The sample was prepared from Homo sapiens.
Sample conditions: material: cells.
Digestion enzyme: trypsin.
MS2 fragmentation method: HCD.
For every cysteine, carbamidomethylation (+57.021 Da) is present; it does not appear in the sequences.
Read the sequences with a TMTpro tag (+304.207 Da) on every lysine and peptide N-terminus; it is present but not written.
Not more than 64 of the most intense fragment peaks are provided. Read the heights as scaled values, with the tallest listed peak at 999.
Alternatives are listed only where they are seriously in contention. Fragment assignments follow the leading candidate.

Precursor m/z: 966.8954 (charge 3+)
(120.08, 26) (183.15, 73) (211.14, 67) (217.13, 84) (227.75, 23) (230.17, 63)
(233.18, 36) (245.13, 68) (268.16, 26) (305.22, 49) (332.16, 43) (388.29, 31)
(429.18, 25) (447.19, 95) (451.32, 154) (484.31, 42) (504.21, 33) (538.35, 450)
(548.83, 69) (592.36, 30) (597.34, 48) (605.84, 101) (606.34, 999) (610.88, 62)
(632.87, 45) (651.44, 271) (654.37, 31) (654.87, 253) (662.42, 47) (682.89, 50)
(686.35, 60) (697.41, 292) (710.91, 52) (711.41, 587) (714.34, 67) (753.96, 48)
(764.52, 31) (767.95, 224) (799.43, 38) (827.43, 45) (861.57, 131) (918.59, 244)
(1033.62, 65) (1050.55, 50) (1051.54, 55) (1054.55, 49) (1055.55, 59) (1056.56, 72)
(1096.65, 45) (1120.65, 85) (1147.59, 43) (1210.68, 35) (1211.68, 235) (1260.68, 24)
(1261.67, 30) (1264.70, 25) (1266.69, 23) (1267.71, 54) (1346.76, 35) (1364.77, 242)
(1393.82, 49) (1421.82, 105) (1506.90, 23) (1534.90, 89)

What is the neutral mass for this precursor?
The m/z less the proton mass (1.00728), all multiplied by 3, is 2897.664 Da.

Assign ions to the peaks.
120.08 is imm. F | 183.15 is internal PI-CO | 211.14 is internal PI | 217.13 is internal PF-CO | 245.13 is internal PF | 268.16 is internal GPI | 305.22 is whole tag | 332.16 is internal PFS | 447.19 is internal PFSD | 451.32 is y1+ | 484.31 is b3++ | 504.21 is internal PFSDG | 538.35 is y2+ | 548.83 is b4++ | 597.34 is b5-H2O++ | 606.34 is b5++ | 651.44 is y3+ | 654.87 is b6++ | 682.89 is y10++ | 711.41 is b7++ | 764.52 is y4+ | 767.95 is b8++ | 861.57 is y5+ | 918.59 is y6+ | 1033.62 is y7+ | 1096.65 is b4+ | 1120.65 is y8+ | 1211.68 is b5+ | 1346.76 is y10-H2O+ | 1364.77 is y10+ | 1393.82 is a7+ | 1421.82 is b7+ | 1506.90 is a8+ | 1534.90 is b8+

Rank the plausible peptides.
TKEEDPIIPFSDGPIISK
Certainty: almost certain

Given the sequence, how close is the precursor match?
We calculate m/z 966.8930, so the error is +2.5 ppm.

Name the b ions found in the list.
b3, b4, b5, b6, b7 and b8.

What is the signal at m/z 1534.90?
It is b8+ at m/z 1534.90: the first 8 residues (TKEEDPII), charge 1+.